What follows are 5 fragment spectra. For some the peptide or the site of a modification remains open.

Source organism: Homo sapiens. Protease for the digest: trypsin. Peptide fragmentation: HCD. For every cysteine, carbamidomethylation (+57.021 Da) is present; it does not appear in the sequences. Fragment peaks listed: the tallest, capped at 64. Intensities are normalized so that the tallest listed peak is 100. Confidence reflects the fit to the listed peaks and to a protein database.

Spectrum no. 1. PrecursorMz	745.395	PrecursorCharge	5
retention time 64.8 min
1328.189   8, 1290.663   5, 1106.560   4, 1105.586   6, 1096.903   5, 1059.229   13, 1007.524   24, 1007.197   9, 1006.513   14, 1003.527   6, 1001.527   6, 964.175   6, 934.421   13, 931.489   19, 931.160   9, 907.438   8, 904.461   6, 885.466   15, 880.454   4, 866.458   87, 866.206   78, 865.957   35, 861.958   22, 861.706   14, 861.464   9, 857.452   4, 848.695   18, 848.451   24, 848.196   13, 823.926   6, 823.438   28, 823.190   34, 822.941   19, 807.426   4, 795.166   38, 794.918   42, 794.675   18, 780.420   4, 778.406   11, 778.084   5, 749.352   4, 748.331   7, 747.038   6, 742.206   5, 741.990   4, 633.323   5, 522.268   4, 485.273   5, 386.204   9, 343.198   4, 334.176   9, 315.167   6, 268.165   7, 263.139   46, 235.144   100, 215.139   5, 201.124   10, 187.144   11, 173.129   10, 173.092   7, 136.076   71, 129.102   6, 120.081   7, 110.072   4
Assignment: YVATLGVEVHPLVFHTNRGPIKFNVWDTAGQEK
Est. probability: 90%
Molecular formula: C172H260N46O47 | Calculated monoisotopic mass: 3721.9369 Da | Cleavages seen: 10 of 32
Assigned peaks:
1328.189   8 "unassigned", 1290.663   5 "unassigned", 1106.560   4 "unassigned", 1105.586   6 "unassigned", 1096.903   5 "y(29)+++", 1059.229   13 "y(28)+++", 1007.524   24 "y(26)+++ M+1", 1007.197   9 "y(26)+++", 1006.513   14 "unassigned", 1003.527   6 "unassigned", 1001.527   6 "unassigned", 964.175   6 "y(25)+++", 934.421   13 "y(8)", 931.489   19 "parent++++", 931.160   9 "y(24)+++", 907.438   8 "unassigned", 904.461   6 "unassigned", 885.466   15 "y(23)+++", 880.454   4 "unassigned", 866.458   87 "unassigned", 866.206   78 "unassigned", 865.957   35 "unassigned", 861.958   22 "unassigned", 861.706   14 "unassigned", 861.464   9 "unassigned", 857.452   4 "unassigned", 848.695   18 "unassigned", 848.451   24 "unassigned", 848.196   13 "unassigned", 823.926   6 "unassigned", 823.438   28 "b(15)-H2O++ M+1", 823.190   34 "unassigned", 822.941   19 "b(15)-H2O++", 807.426   4 "unassigned", 795.166   38 "unassigned", 794.918   42 "unassigned", 794.675   18 "unassigned", 780.420   4 "unassigned", 778.406   11 "unassigned", 778.084   5 "unassigned", 749.352   4 "unassigned", 748.331   7 "unassigned", 747.038   6 "unassigned", 742.206   5 "unassigned", 741.990   4 "parent-NH3^5", 633.323   5 "y(6)", 522.268   4 "unassigned", 485.273   5 "unassigned", 386.204   9 "y(3)-H2O", 343.198   4 "internal ATLG", 334.176   9 "b(3)", 315.167   6 "unassigned", 268.165   7 "internal GPI", 263.139   46 "b(2)", 235.144   100 "a(2)", 215.139   5 "unassigned", 201.124   10 "unassigned", 187.144   11 "unassigned", 173.129   10 "unassigned", 173.092   7 "unassigned", 136.076   71 "immonium Y", 129.102   6 "y(1)-H2O", 120.081   7 "immonium F", 110.072   4 "immonium H"

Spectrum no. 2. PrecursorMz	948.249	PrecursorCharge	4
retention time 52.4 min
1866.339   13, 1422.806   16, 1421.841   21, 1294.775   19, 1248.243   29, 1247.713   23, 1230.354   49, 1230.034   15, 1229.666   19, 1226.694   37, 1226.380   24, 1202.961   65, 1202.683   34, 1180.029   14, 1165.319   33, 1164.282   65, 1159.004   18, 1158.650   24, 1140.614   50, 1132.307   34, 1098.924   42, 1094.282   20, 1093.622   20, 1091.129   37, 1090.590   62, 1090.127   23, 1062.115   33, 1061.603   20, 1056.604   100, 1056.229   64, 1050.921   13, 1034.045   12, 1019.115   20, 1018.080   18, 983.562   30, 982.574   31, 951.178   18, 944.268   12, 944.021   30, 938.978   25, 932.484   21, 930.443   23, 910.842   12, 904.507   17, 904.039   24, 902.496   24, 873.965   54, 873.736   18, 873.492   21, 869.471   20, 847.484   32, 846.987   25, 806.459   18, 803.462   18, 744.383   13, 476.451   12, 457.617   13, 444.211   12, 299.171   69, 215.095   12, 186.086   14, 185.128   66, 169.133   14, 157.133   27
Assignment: IANPVEGSSGRQVTITGSAASISLAQYLINARLSSEK isolated at M+1
Est. probability: 30%
Also possible: IANPVEGSSGRQ[+0.9840]VTITGSAASISLAQYLINARLSSEK - 25%; anything else - 45%
Assigned peaks (top candidate):
1866.339   13 "unassigned", 1422.806   16 "unassigned", 1421.841   21 "unassigned", 1294.775   19 "unassigned", 1248.243   29 "unassigned", 1247.713   23 "unassigned", 1230.354   49 "unassigned", 1230.034   15 "unassigned", 1229.666   19 "unassigned", 1226.694   37 "unassigned", 1226.380   24 "unassigned", 1202.961   65 "unassigned", 1202.683   34 "unassigned", 1180.029   14 "unassigned", 1165.319   33 "unassigned", 1164.282   65 "y(34)+++", 1159.004   18 "unassigned", 1158.650   24 "unassigned", 1140.614   50 "y(22)++", 1132.307   34 "unassigned", 1098.924   42 "y(32)+++", 1094.282   20 "unassigned", 1093.622   20 "unassigned", 1091.129   37 "unassigned", 1090.590   62 "unassigned", 1090.127   23 "unassigned", 1062.115   33 "unassigned", 1061.603   20 "unassigned", 1056.604   100 "unassigned", 1056.229   64 "unassigned", 1050.921   13 "unassigned", 1034.045   12 "unassigned", 1019.115   20 "unassigned", 1018.080   18 "y(19)++", 983.562   30 "unassigned", 982.574   31 "unassigned", 951.178   18 "unassigned", 944.268   12 "unassigned", 944.021   30 "unassigned", 938.978   25 "unassigned", 932.484   21 "unassigned", 930.443   23 "unassigned", 910.842   12 "unassigned", 904.507   17 "unassigned", 904.039   24 "unassigned", 902.496   24 "unassigned", 873.965   54 "unassigned", 873.736   18 "unassigned", 873.492   21 "unassigned", 869.471   20 "unassigned", 847.484   32 "unassigned", 846.987   25 "unassigned", 806.459   18 "unassigned", 803.462   18 "y(14)++", 744.383   13 "unassigned", 476.451   12 "unassigned", 457.617   13 "unassigned", 444.211   12 "unassigned", 299.171   69 "b(3)", 215.095   12 "unassigned", 186.086   14 "unassigned", 185.128   66 "b(2)", 169.133   14 "unassigned", 157.133   27 "a(2)"

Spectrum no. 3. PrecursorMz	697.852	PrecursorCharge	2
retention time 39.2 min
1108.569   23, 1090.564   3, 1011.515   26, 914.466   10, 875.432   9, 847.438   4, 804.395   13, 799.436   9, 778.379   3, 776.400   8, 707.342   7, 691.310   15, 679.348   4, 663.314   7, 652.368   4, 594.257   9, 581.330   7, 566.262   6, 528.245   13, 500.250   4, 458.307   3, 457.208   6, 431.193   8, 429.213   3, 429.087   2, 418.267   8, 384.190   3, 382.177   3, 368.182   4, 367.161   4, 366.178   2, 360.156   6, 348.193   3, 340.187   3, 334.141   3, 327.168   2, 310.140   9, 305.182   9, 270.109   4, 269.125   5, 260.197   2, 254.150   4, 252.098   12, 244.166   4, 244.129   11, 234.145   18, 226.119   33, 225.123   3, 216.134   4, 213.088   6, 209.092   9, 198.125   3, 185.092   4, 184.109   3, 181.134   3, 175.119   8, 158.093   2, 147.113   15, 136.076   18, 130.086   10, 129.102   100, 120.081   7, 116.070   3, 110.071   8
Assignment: [+43.0058]-DKPPDFAYLASK
Est. probability: 99%
Molecular formula: C64H95N15O20 | Calculated monoisotopic mass: 1393.6878 Da | Cleavages seen: 10 of 11
Assigned peaks:
1108.569   23 "y(10)", 1090.564   3 "y(10)-H2O", 1011.515   26 "y(9)", 914.466   10 "y(8)", 875.432   9 "unassigned", 847.438   4 "unassigned", 804.395   13 "unassigned", 799.436   9 "y(7)", 778.379   3 "unassigned", 776.400   8 "unassigned", 707.342   7 "internal PDFAYL", 691.310   15 "internal PPDFAY", 679.348   4 "unassigned", 663.314   7 "unassigned", 652.368   4 "y(6)", 594.257   9 "internal PDFAY", 581.330   7 "y(5)", 566.262   6 "unassigned", 528.245   13 "internal PPDFA", 500.250   4 "unassigned", 458.307   3 "unassigned", 457.208   6 "internal PPDF", 431.193   8 "internal PDFA", 429.213   3 "unassigned", 429.087   2 "unassigned", 418.267   8 "y(4)", 384.190   3 "b(3)", 382.177   3 "internal FAY", 368.182   4 "unassigned", 367.161   4 "b(3)-NH3", 366.178   2 "b(3)-H2O", 360.156   6 "internal PDF", 348.193   3 "internal AYL", 340.187   3 "unassigned", 334.141   3 "internal DFA", 327.168   2 "unassigned", 310.140   9 "internal PPD", 305.182   9 "y(3)", 270.109   4 "b(2)-NH3", 269.125   5 "b(2)-H2O", 260.197   2 "unassigned", 254.150   4 "unassigned", 252.098   12 "unassigned", 244.166   4 "unassigned", 244.129   11 "unassigned", 234.145   18 "y(2)", 226.119   33 "unassigned", 225.123   3 "unassigned", 216.134   4 "y(2)-H2O", 213.088   6 "unassigned", 209.092   9 "unassigned", 198.125   3 "unassigned", 185.092   4 "unassigned", 184.109   3 "unassigned", 181.134   3 "unassigned", 175.119   8 "unassigned", 158.093   2 "unassigned", 147.113   15 "y(1)", 136.076   18 "immonium Y", 130.086   10 "y(1)-NH3", 129.102   100 "y(1)-H2O", 120.081   7 "immonium F", 116.070   3 "unassigned", 110.071   8 "unassigned"

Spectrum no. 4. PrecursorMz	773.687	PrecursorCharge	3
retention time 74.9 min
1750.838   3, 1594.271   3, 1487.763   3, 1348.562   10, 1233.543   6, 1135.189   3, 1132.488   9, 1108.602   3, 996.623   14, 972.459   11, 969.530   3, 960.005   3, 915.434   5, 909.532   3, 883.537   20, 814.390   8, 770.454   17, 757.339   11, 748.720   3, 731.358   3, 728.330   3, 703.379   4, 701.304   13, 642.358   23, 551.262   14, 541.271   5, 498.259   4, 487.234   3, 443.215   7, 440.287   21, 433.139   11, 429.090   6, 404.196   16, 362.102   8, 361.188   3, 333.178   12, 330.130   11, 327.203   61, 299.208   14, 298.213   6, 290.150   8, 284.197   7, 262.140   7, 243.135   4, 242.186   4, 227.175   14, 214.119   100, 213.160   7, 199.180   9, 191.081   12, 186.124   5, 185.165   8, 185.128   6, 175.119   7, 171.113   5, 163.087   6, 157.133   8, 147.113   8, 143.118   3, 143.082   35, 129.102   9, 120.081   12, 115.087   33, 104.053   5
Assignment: [+43.0058]-VAILVDDMADTCGTICHAADK
Est. probability: 99%
Molecular formula: C94H155N27O35S3 | Calculated monoisotopic mass: 2318.0341 Da | Cleavages seen: 15 of 20
Assigned peaks:
1750.838   3 "unassigned", 1594.271   3 "unassigned", 1487.763   3 "unassigned", 1348.562   10 "y(12)", 1233.543   6 "y(11)", 1135.189   3 "unassigned", 1132.488   9 "y(10)", 1108.602   3 "unassigned", 996.623   14 "unassigned", 972.459   11 "y(9)", 969.530   3 "unassigned", 960.005   3 "unassigned", 915.434   5 "y(8)", 909.532   3 "unassigned", 883.537   20 "unassigned", 814.390   8 "y(7)", 770.454   17 "unassigned", 757.339   11 "unassigned", 748.720   3 "unassigned", 731.358   3 "unassigned", 728.330   3 "unassigned", 703.379   4 "unassigned", 701.304   13 "y(6)", 642.358   23 "unassigned", 551.262   14 "unassigned", 541.271   5 "y(5)", 498.259   4 "unassigned", 487.234   3 "unassigned", 443.215   7 "internal LVDD", 440.287   21 "b(4)", 433.139   11 "internal DDMA", 429.090   6 "unassigned", 404.196   16 "unassigned", 362.102   8 "internal DDM", 361.188   3 "unassigned", 333.178   12 "y(3)", 330.130   11 "internal VDD", 327.203   61 "b(3)", 299.208   14 "a(3)", 298.213   6 "internal AIL", 290.150   8 "unassigned", 284.197   7 "unassigned", 262.140   7 "y(2)", 243.135   4 "unassigned", 242.186   4 "unassigned", 227.175   14 "internal IL", 214.119   100 "b(2)", 213.160   7 "internal LV", 199.180   9 "internal IL-CO", 191.081   12 "unassigned", 186.124   5 "a(2)", 185.165   8 "internal LV-CO", 185.128   6 "internal AI", 175.119   7 "unassigned", 171.113   5 "unassigned", 163.087   6 "unassigned", 157.133   8 "internal AI-CO", 147.113   8 "y(1)", 143.118   3 "unassigned", 143.082   35 "b(1)", 129.102   9 "y(1)-H2O", 120.081   12 "unassigned", 115.087   33 "a(1)", 104.053   5 "immonium M"

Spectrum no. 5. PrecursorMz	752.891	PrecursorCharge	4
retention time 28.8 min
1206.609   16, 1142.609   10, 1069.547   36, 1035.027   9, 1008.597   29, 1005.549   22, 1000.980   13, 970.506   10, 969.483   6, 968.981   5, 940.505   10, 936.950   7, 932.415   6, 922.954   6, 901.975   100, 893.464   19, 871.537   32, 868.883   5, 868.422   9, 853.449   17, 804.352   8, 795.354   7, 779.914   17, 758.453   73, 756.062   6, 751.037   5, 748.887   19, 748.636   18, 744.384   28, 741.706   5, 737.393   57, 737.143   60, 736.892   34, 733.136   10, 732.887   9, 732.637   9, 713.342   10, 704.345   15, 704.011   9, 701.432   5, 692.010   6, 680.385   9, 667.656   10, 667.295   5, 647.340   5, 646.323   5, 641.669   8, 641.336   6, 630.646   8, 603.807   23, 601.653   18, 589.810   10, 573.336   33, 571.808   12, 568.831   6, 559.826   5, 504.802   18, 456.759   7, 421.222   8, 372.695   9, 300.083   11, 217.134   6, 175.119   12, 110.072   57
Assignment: VRGVAM[+15.9949]NPVEHPFGGGNHQHIGKPSTIR
Est. probability: 99%
Molecular formula: C130H206N44O37S | Calculated monoisotopic mass: 3007.5311 Da | Cleavages seen: 15 of 27
Assigned peaks:
1206.609   16 "b(11)", 1142.609   10 "b(11)-CH4SO", 1069.547   36 "b(10)", 1035.027   9 "y(19)++", 1008.597   29 "y(9)", 1005.549   22 "b(10)-CH4SO", 1000.980   13 "b(19)++", 970.506   10 "y(18)++", 969.483   6 "unassigned", 968.981   5 "unassigned", 940.505   10 "b(9)", 936.950   7 "b(18)++", 932.415   6 "unassigned", 922.954   6 "unassigned", 901.975   100 "y(17)++", 893.464   19 "y(17)-NH3++", 871.537   32 "y(8)", 868.883   5 "unassigned", 868.422   9 "b(17)++", 853.449   17 "y(16)++", 804.352   8 "unassigned", 795.354   7 "unassigned", 779.914   17 "y(15)++", 758.453   73 "y(7)", 756.062   6 "unassigned", 751.037   5 "b(21)+++", 748.887   19 "parent-NH3++++ M+1", 748.636   18 "parent-NH3++++", 744.384   28 "b(7)", 741.706   5 "unassigned", 737.393   57 "parent-CH4SO++++ M+2", 737.143   60 "parent-CH4SO++++ M+1", 736.892   34 "parent-CH4SO++++", 733.136   10 "unassigned", 732.887   9 "unassigned", 732.637   9 "unassigned", 713.342   10 "b(20)+++", 704.345   15 "unassigned", 704.011   9 "unassigned", 701.432   5 "y(6)", 692.010   6 "unassigned", 680.385   9 "b(7)-CH4SO", 667.656   10 "b(19)+++", 667.295   5 "unassigned", 647.340   5 "y(18)+++", 646.323   5 "unassigned", 641.669   8 "unassigned", 641.336   6 "unassigned", 630.646   8 "unassigned", 603.807   23 "b(11)++", 601.653   18 "y(17)+++", 589.810   10 "unassigned", 573.336   33 "y(5)", 571.808   12 "unassigned", 568.831   6 "y(10)++", 559.826   5 "y(10)-H2O++", 504.802   18 "y(9)++", 456.759   7 "unassigned", 421.222   8 "b(8)++", 372.695   9 "b(7)++", 300.083   11 "unassigned", 217.134   6 "unassigned", 175.119   12 "y(1)", 110.072   57 "immonium H"